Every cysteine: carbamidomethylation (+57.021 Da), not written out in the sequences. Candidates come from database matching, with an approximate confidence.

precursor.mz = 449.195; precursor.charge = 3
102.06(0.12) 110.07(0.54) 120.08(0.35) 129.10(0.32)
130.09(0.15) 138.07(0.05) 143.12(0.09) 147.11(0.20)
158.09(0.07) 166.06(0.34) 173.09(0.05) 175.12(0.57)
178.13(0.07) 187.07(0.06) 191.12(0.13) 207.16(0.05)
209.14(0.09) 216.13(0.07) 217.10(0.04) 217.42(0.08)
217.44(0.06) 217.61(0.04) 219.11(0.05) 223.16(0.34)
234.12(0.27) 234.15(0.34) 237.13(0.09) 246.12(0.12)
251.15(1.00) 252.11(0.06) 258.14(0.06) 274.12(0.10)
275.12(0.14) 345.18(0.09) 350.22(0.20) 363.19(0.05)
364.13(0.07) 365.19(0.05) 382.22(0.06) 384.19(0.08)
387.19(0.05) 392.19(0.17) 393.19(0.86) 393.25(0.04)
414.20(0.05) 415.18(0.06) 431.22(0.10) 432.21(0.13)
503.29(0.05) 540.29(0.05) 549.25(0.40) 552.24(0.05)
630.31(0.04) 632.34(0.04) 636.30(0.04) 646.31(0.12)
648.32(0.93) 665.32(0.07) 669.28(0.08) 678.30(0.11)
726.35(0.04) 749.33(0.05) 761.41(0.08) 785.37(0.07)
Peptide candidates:
1) HNLCGETEEEK 90%
PTMs: only the fixed ones
Calculated monoisotopic mass: 1344.5616 Da
Measured neutral mass: 1344.563 Da
Stretches of unproven order: H1-N2, C4-E10
Identified fragments: 110.07 immonium H, 129.10 y1-H2O, 147.11 y1, 130.09 y1-NH3, 102.06 immonium E, 252.11 b2, 258.14 y2-H2O, 387.19 y3-H2O, 365.19 b3

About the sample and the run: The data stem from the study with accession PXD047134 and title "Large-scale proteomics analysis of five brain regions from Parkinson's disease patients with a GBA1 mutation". Origin (species): Homo sapiens. Sample details: material: brain tissue; clinical group: idiopathic Parkinson's disease. Digestion was done with trypsin. Spectra from Q Exactive HF, fragmentation method HCD.